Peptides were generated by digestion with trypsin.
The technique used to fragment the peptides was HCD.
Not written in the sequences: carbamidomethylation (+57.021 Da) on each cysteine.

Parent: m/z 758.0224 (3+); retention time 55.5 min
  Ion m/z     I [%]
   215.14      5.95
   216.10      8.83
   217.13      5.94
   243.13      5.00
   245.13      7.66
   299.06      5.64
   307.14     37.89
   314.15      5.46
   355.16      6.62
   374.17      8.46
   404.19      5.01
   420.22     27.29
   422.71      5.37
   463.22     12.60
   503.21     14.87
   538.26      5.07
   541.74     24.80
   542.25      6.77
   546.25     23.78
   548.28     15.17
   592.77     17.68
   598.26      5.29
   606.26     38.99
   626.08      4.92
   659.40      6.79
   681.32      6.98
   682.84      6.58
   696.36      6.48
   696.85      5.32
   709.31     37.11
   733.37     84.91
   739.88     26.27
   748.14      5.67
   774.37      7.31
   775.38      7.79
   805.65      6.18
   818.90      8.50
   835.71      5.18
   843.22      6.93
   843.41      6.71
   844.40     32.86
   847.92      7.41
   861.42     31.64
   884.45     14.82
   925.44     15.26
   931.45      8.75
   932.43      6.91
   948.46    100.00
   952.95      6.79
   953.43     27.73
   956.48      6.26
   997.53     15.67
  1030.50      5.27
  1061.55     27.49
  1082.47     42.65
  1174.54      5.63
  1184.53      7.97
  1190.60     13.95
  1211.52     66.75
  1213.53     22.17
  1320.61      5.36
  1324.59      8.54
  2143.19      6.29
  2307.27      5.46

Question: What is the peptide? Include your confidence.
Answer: CTQRYPFEELSQGQQLCK
Assignment confidence: 99%

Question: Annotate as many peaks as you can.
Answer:
307.14,y2
420.22,y3
548.28,y4
733.37,y6
861.42,y7
948.46,y8
1061.55,y9
1190.60,y10
546.25,b4
709.31,b5
355.16,b5++
953.43,b7
1082.47,b8
541.74,b8++
1211.52,b9
606.26,b9++
1324.59,b10
844.40,y7-NH3
422.71,y7-NH3++
215.14,internal EL-CO
216.10,internal SQ
217.13,internal PF-CO
243.13,internal EL
245.13,internal PF
314.15,internal QGQ
374.17,internal PFE
503.21,internal PFEE

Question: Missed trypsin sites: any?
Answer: 1 left uncut: after R4.